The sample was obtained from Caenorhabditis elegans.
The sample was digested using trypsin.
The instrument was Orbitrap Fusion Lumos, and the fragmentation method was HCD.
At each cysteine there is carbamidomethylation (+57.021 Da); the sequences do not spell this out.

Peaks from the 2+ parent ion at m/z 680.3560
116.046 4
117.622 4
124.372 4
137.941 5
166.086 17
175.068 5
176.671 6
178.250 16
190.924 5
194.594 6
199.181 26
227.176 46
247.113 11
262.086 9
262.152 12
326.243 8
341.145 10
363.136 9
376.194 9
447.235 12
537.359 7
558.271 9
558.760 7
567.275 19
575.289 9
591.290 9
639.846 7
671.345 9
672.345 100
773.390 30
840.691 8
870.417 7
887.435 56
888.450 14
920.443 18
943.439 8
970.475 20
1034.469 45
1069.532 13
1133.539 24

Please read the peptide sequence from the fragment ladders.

Given a precursor m/z of 680.3560 and a charge of 2+, the neutral mass equals 1358.697 Da.

The y series is read from the C-terminus and starts from water plus a proton (19.018):
y2 262.152: +243.134 = tentatively D + K, or R + S, order unknown
y3 376.194: +114.042 = N
y4 447.235: +71.041 = A
y5 575.289: +128.054 = Q
y6 672.345: +97.056 = P
y7 773.390: +101.045 = T
y8 887.435: +114.045 = N
y9 1034.469: +147.034 = M(+15.99)
y10 1133.539: +99.070 = V
Last y ion to whole peptide (MH+): 226.17 = a gap consistent with L/I + L/I

Beginning at a proton (1.007), read the b ions from the N-terminus:
b2 227.176: +226.169 = a gap consistent with L/I + L/I
b3 326.243: +99.067 = V

Result: [226.169 Da]VM[Oxidation]NTPQAN[243.134 Da], incomplete where a mass is shown.

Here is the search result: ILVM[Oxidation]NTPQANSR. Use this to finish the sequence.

Gap 226.169 -> IL (226.168)
Gap 243.134 -> SR (243.133)
Calculated mass 1358.698 Da; observed 1358.697 Da.

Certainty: very strong, 99%
Interpreted peaks: a2 = 199.181; b2 = 227.176; int(VM[Oxidation]) = 247.113; int(M[Oxidation]N) = 262.086; y2 = 262.152; b3 = 326.243; int(M[Oxidation]NT) = 363.136; y3 = 376.194; y4 = 447.235; y5-NH3 = 558.271; y10-NH3++ = 558.760; y10++ = 567.275; y5 = 575.289; parent-H2O++ = 671.345; y6 = 672.345; y7 = 773.390; y8-NH3 = 870.417; y8 = 887.435; y9-CH4SO = 970.475; y9 = 1034.469; y10 = 1133.539